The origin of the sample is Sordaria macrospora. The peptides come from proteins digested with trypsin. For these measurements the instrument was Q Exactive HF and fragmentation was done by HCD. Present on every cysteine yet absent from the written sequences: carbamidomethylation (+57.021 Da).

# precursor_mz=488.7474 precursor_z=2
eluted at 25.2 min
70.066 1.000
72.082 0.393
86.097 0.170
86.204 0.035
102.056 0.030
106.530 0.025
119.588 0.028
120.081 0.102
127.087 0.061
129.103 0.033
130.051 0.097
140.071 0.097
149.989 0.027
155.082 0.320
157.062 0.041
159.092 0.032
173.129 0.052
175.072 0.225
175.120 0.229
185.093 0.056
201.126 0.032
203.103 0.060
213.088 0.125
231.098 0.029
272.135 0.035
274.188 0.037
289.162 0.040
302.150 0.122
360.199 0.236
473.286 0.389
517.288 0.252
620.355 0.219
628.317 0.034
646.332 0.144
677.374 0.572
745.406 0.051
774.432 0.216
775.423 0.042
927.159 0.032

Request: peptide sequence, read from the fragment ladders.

The precursor sits at m/z 488.7474 with charge 2+, so the neutral mass is 975.480 Da.

y series from the C-terminal end, starting value H2O + H+ (19.018):
y1 175.120: +156.102 = R
y2 289.162: +114.042 = N
y3 360.199: +71.037 = A
y4 473.286: +113.087 = L/I
y5 620.355: +147.069 = F
y6 677.374: +57.019 = G
y7 774.432: +97.058 = P
Interval from the last y ion to the full peptide (MH+): 202.06 = possibly D + S (order not shown)

These singly charged ions give only part of the sequence: <202.06>PGFLANR. L = Leu or Ile.

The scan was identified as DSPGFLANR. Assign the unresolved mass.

DS accounts for the 202.06 gap (calc. 202.059).
Whole peptide: calculated 975.477 Da, measured 975.480.

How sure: 0.99
Fragment matches: 70.066 imm(P); 677.374 y6; 473.286 y4; 155.082 int. PG; 360.199 y3; 175.120 y1; 175.072 a2; 620.355 y5; 774.432 y7; 86.097 imm(L/I); 302.150 int. PGF; 120.081 imm(F); 127.087 int. PG-CO; 185.093 int. SP; 289.162 y2; 272.135 y2-NH3